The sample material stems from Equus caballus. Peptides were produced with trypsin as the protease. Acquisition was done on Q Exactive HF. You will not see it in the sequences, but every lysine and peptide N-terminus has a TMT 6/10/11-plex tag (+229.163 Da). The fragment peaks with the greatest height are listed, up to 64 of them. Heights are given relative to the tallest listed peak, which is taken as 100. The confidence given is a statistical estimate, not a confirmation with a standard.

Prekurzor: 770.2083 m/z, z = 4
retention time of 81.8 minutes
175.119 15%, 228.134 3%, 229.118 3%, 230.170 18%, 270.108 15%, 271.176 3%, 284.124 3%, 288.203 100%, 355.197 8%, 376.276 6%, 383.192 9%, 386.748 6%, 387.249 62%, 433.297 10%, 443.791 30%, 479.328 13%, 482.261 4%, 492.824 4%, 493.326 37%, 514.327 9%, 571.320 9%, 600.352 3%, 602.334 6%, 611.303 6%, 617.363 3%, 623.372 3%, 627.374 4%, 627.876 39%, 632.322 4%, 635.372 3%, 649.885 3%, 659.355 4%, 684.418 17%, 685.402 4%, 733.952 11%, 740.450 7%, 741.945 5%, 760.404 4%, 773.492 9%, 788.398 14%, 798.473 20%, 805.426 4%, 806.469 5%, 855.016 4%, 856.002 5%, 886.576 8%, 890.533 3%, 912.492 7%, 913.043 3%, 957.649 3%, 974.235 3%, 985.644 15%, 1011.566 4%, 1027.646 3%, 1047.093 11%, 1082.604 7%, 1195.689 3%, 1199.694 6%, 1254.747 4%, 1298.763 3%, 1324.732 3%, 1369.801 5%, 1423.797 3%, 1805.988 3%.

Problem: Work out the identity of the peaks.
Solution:
mz,ion
175.119,y1
288.203,y2
571.320,y5
1027.646,y7
514.327,y7++
1199.694,y9
600.352,y9++
1298.763,y10
649.885,y10++
1369.801,y11
685.402,y11++
741.945,y12++
806.469,y13++
856.002,y14++
1047.093,y18++
773.492,b3
387.249,b3++
886.576,b4
443.791,b4++
985.644,b5
493.326,b5++
1254.747,b8
627.876,b8++
684.418,b9++
733.952,b10++
798.473,b11++
855.016,b12++
890.533,b13++
271.176,y2-NH3
957.649,a5
228.134,internal-AVG
229.118,internal-DI
270.108,internal-PGD
284.124,internal-PAD
383.192,internal-PGDI
482.261,internal-PGDIV
611.303,internal-PGDIVE
230.170,whole tag

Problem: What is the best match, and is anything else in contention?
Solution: AKDIVPGDIVEIAVGDKVPADIR
Assignment confidence: confident

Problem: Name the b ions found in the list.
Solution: b3, b4, b5, b8, b9, b10, b11, b12 and b13.

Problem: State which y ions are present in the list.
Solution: y1, y2, y5, y7, y9, y10, y11, y12, y13, y14 and y18.

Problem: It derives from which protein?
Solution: Calcium-transporting ATPase (ATP2A2, Q257U4), residues 142 to 164.

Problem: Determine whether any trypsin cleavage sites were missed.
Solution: 2 missed, following K2 and K17.